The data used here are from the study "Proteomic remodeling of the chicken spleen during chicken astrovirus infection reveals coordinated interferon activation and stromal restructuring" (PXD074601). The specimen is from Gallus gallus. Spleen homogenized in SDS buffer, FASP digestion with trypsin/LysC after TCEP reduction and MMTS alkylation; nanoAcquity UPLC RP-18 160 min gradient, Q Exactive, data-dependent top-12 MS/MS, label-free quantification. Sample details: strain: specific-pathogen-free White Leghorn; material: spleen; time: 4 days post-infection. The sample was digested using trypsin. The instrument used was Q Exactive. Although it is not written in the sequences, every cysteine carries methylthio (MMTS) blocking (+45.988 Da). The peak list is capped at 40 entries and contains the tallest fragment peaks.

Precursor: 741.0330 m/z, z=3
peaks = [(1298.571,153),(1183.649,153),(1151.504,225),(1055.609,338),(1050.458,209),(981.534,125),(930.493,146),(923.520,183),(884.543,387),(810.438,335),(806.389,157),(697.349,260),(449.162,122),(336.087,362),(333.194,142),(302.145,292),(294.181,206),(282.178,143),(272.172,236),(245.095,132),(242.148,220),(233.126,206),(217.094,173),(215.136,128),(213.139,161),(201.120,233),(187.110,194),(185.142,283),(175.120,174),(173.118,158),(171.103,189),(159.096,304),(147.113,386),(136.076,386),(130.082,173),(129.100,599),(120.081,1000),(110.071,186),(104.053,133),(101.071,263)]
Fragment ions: {"imm F": 120.08, "y(1)": 147.11, "b(6)": 697.35, "y(7)": 806.39, "b(7)": 810.44, "b(8)": 923.52, "y(9)": 1050.46, "y(10)": 1151.50, "y(11)": 1298.57}
Best match: DLKPENLLFTDETDNSEIK
Conf.: very likely
Formula: C96H153N23O37
Theoretical neutral mass: 2220.0798 Da
Precursor mass error: -1.2 ppm
Matched intensity: 30%
Neutral mass: 2220.077 Da